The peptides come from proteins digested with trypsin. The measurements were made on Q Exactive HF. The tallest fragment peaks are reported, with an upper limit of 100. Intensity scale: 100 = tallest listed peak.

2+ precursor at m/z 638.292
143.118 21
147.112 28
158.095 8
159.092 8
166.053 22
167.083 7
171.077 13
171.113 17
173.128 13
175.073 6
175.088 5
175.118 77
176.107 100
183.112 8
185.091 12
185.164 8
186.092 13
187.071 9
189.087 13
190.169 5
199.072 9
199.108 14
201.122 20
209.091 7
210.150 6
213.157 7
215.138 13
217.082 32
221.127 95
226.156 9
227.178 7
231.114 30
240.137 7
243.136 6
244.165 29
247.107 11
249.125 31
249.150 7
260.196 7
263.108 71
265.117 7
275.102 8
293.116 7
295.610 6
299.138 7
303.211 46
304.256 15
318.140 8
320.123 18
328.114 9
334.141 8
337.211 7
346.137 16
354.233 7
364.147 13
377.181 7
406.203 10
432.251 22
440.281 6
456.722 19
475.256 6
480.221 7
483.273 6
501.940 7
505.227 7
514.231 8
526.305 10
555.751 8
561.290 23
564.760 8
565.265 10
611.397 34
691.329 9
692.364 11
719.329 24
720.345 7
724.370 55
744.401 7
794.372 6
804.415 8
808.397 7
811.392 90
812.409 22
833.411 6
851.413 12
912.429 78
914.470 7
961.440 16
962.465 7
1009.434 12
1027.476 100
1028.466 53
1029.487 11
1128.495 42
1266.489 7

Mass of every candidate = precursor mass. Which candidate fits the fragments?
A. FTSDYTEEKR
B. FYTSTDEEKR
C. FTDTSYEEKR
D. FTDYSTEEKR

Best fit: C
Compare the matched b and y ions: 9 for A, 6 for B, 15 for C and 12 for D.

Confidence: confident, 99%
Peak labels: 158.095 = y1-NH3, 175.118 = y1, 189.087 = int. TS, 199.072 = int. TD-H2O, 217.082 = int. TD, 221.127 = a2, 231.114 = b2-H2O, 249.125 = b2, 303.211 = y2, 346.137 = b3-H2O, 364.147 = b3, 406.203 = y6++, 432.251 = y3, 456.722 = y7++, 505.227 = y8-H2O++, 514.231 = y8++, 555.751 = y9-H2O++, 561.290 = y4, 564.760 = y9++, 565.265 = y9++ iso1, 724.370 = y5, 794.372 = y6-NH3, 811.392 = y6, 912.429 = y7, 1009.434 = y8-H2O, 1027.476 = y8, 1128.495 = y9